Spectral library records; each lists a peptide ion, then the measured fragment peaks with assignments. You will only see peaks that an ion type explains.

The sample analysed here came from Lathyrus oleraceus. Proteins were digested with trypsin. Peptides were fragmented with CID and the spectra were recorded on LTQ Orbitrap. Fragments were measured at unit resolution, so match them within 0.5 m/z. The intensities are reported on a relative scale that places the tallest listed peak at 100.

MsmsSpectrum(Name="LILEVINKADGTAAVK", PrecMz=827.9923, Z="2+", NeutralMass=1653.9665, MZ=np.array([388.23, 469.31, 528.32, 540.33, 546.32, 547.31, 550.32, 568.26, 569.32, 593.87, 658.57, 661.24, 681.40, 714.84, 732.40, 733.34, 771.65, 819.24, 842.46, 860.51, 861.49, 923.50, 974.48, 975.49, 994.56, 995.54, 1070.53, 1087.55, 1088.53, 1109.58, 1110.56, 1169.65, 1186.63, 1187.63, 1315.64, 1392.73, 1409.61, 1428.66, 1508.81, 1509.79]), ab=np.array([11, 18, 15, 14, 100, 21, 16, 49, 18, 21, 30, 66, 20, 76, 94, 27, 19, 40, 12, 36, 12, 10, 95, 28, 25, 12, 13, 92, 42, 93, 41, 9, 43, 27, 19, 9, 13, 12, 18, 11]), ann=["y4", "b4", "y6-H2O", "a5", "y6", "y6 isotope", "b5-H2O", "b5", "b5 isotope", "y12²⁺", "y13²⁺", "y7", "b6", "y14²⁺", "y8", "y8 isotope", "y15²⁺", "parent-H2O²⁺", "y9-H2O", "y9", "y9 isotope", "b8", "y10", "y10 isotope", "b9", "b9 isotope", "y11-NH3", "y11", "y11 isotope", "b10", "b10 isotope", "y12-NH3", "y12", "y12 isotope", "y13", "b14-NH3", "b14", "y14", "b15", "b15 isotope"])
Probability: 0.99

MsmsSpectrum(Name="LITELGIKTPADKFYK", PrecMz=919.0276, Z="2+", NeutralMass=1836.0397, MZ=np.array([310.23, 439.22, 457.28, 567.39, 585.38, 586.36, 609.33, 610.41, 627.29, 691.22, 722.40, 723.43, 740.44, 741.41, 755.70, 805.87, 846.23, 850.50, 868.45, 910.01, 969.48, 970.56, 1079.53, 1097.48, 1098.53, 1210.48, 1211.64, 1234.59, 1252.61, 1253.65, 1267.60, 1268.66, 1380.73, 1509.74, 1510.75, 1527.69, 1528.69]), ab=np.array([10, 12, 35, 15, 54, 15, 26, 9, 19, 22, 40, 15, 28, 11, 31, 15, 56, 12, 63, 27, 100, 52, 9, 45, 34, 12, 10, 10, 64, 40, 40, 33, 21, 11, 10, 11, 10]), ann=["y2 or b3-H2O", "b4-H2O or y3-H2O", "y3 or b4", "y4-H2O", "y4", "y4 isotope", "b6-H2O", "b6-H2O isotope", "b6", "y12²⁺ or b13²⁺", "b7-H2O", "b7-H2O isotope", "b7", "b7 isotope", "y13²⁺", "y14²⁺", "b15²⁺", "b8-H2O or y7-H2O", "y7 or b8", "parent-H2O²⁺", "y8", "y8 isotope", "y9-H2O", "y9", "y9 isotope", "y10", "y10 isotope", "b12-H2O", "b12", "b12 isotope", "y11", "y11 isotope", "y12 or b13", "y13", "y13 isotope", "b14", "b14 isotope"])
Probability: 0.99

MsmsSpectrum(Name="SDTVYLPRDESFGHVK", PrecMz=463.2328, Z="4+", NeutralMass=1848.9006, MZ=np.array([175.02, 202.97, 304.13, 385.14, 386.08, 429.16, 440.35, 483.49, 516.54, 550.20, 586.53, 623.48, 643.15, 724.63]), ab=np.array([3, 21, 3, 11, 2, 10, 6, 85, 45, 90, 73, 9, 24, 100]), ann=["a2", "b2", "b3", "b4-H2O", "b4-H2O isotope", "y11³⁺", "y4", "y12³⁺", "y13³⁺", "y14³⁺", "y10²⁺", "b11-H2O²⁺", "y11²⁺", "y12²⁺"])
Probability: 0.99

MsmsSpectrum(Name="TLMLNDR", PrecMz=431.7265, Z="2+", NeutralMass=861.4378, MZ=np.array([187.07, 215.06, 324.75, 346.08, 404.19, 422.93, 459.22, 517.28, 518.27, 648.33, 649.35]), ab=np.array([28, 22, 6, 4, 9, 5, 3, 22, 2, 100, 12]), ann=["a2", "b2", "y5²⁺", "b3", "y3", "parent-H2O²⁺", "b4", "y4", "y4 isotope", "y5", "y5 isotope"])
Probability: 0.98